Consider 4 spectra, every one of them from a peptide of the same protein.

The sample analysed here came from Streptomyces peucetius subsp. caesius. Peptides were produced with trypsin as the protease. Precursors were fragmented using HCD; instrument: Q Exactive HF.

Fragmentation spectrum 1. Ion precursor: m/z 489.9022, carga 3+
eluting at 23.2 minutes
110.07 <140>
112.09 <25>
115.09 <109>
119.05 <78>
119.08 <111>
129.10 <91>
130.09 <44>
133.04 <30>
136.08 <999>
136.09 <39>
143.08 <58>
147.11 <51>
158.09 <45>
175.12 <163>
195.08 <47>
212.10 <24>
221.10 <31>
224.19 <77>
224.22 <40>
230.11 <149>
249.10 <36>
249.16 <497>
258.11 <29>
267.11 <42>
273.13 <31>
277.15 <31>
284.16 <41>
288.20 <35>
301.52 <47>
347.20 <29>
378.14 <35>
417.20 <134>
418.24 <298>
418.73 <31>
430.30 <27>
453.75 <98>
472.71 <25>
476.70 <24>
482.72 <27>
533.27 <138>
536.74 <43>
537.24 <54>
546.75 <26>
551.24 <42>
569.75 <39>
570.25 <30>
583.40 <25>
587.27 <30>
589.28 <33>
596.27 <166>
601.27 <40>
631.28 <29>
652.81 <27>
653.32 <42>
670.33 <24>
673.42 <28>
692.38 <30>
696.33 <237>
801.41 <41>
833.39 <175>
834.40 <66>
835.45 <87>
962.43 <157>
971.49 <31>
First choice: YITQEHYDAATR
ID confidence: 99%
Peaks accounted for: y(1) (175.12), y(3) (347.20), y(4) (418.24), y(5) (533.27), y(6) (696.33), y(7) (833.39), y(7)++ (417.20), y(8) (962.43), y(10)++ (596.27), y(11)++ (652.81), b(2) (277.15), y(1)-NH3 (158.09), y(8)-H2O++ (472.71), y(9)-H2O++ (536.74), y(10)-H2O++ (587.27), a(2) (249.16), int(AA-CO) (115.09), int(AA) (143.08), int(TQ-H2O) (212.10), int(TQ) (230.11), int(EH-H2O) (249.10), int(QE) (258.11), int(EH) (267.11), immonium H (110.07), immonium R-NH3 (112.09), immonium Y (136.08), y(9)-H2O++ M+1 (537.24)

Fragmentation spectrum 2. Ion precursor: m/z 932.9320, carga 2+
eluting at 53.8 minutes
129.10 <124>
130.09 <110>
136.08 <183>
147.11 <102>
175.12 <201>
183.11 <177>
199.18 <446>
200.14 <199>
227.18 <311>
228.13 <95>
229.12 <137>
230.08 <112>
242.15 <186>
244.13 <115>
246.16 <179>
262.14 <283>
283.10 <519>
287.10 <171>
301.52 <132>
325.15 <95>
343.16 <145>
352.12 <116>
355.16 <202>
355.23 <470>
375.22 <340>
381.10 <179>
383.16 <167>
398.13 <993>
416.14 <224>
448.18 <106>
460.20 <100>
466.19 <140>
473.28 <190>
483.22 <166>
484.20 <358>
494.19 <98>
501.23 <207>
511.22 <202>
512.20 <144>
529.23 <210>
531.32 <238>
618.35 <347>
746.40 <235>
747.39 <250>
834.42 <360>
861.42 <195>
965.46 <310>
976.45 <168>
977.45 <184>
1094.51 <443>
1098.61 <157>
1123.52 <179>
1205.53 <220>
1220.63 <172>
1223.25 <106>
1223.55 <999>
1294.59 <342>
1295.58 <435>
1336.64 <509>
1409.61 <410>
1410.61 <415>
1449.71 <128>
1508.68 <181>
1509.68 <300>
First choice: EGNDLIEEMSESGVIDK
ID confidence: 99%
Peaks accounted for: y(1) (147.11), y(2) (262.14), y(3) (375.22), y(5) (531.32), y(6) (618.35), y(7) (747.39), y(8) (834.42), y(9) (965.46), y(10) (1094.51), y(11) (1223.55), y(12) (1336.64), y(13) (1449.71), b(4) (416.14), b(5) (529.23), y(1)-H2O (129.10), y(1)-NH3 (130.09), y(2)-H2O (244.13), y(11)-H2O (1205.53), b(3)-H2O (283.10), b(4)-H2O (398.13), b(5)-H2O (511.22), b(5)-NH3 (512.20), a(5) (501.23), int(LI-CO) (199.18), int(LI) (227.18), int(DL) (229.12), int(ND) (230.08), int(GND) (287.10), int(NDL) (343.16)

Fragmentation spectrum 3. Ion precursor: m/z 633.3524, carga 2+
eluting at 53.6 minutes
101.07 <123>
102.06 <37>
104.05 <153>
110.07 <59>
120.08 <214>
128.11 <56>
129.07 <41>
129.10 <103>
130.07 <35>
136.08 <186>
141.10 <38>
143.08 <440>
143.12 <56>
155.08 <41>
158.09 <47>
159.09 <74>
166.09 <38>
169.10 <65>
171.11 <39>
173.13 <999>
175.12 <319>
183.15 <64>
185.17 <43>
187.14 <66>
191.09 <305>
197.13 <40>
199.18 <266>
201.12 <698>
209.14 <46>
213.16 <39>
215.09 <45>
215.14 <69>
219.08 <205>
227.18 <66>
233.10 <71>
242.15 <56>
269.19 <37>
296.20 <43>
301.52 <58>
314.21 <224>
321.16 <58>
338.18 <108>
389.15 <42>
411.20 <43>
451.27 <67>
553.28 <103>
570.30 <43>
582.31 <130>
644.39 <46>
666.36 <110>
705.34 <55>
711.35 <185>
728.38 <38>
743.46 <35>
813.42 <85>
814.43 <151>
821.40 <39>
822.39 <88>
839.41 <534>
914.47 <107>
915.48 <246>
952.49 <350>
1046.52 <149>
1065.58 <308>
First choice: TVLIQEMIYR
ID confidence: 99%
Peaks accounted for: y(1) (175.12), y(2) (338.18), y(3) (451.27), y(4) (582.31), y(5) (711.35), y(6) (839.41), y(7) (952.49), y(8) (1065.58), b(2) (201.12), b(3) (314.21), y(1)-NH3 (158.09), y(2)-NH3 (321.16), y(6)-H2O (821.40), y(6)-NH3 (822.39), y(6)-H2O++ (411.20), b(3)-H2O (296.20), a(2) (173.13), int(VL-CO) (185.17), int(LI-CO) (199.18), int(VL) (213.16), int(LI) (227.18), int(IQ) (242.15), int(QEM) (389.15), immonium Q (101.07), immonium E (102.06), immonium M (104.05), immonium Y (136.08)
Likely co-fragmented peptide: SMMTFLNTYR/2 at m/z 632.30, with b(2) (219.08), y(4) (553.28), y(5) (666.36), y(6) (813.42), y(7) (914.47)

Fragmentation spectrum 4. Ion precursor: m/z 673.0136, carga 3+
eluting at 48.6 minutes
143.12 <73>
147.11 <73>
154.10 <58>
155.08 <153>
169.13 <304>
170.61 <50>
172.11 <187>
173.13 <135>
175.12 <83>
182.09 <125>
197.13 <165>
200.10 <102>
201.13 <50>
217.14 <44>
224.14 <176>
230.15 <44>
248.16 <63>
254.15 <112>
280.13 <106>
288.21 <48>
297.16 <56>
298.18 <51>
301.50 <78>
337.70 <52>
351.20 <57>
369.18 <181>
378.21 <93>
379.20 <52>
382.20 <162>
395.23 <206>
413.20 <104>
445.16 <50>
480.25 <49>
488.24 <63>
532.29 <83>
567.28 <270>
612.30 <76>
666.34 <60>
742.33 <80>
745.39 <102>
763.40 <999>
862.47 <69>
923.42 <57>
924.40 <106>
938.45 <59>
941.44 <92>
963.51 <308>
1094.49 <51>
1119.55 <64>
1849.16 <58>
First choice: QAPVTDTGNGITVPVGDFTK
ID confidence: 99%
Peaks accounted for: y(1) (147.11), y(2) (248.16), y(3) (395.23), y(5) (567.28), y(6) (666.34), y(7) (763.40), y(7)++ (382.20), y(8) (862.47), y(9) (963.51), b(2) (200.10), b(3) (297.16), b(6) (612.30), b(10) (941.44), y(2)-H2O (230.15), y(7)-H2O (745.39), b(2)-H2O (182.09), b(3)-NH3 (280.13), b(4)-H2O (378.21), b(4)-NH3 (379.20), b(5)-NH3 (480.25), b(10)-H2O (923.42), b(10)-NH3 (924.40), a(2) (172.11), int(PV-CO) (169.13), int(PV) (197.13), int(PVG) (254.15), int(PVT) (298.18), int(PVGD) (369.18), int(PVTD) (413.20)

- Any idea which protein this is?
  ATP synthase subunit beta (atpD, A0ABY6IBQ4).

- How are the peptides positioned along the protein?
  QAPVTDTGNGITVPVGDFTK (81-100), TVLIQEMIYR (173-182), EGNDLIEEMSESGVIDK (202-218), YITQEHYDAATR (366-377).

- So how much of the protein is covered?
  Coverage = 59/480 residues = 12%.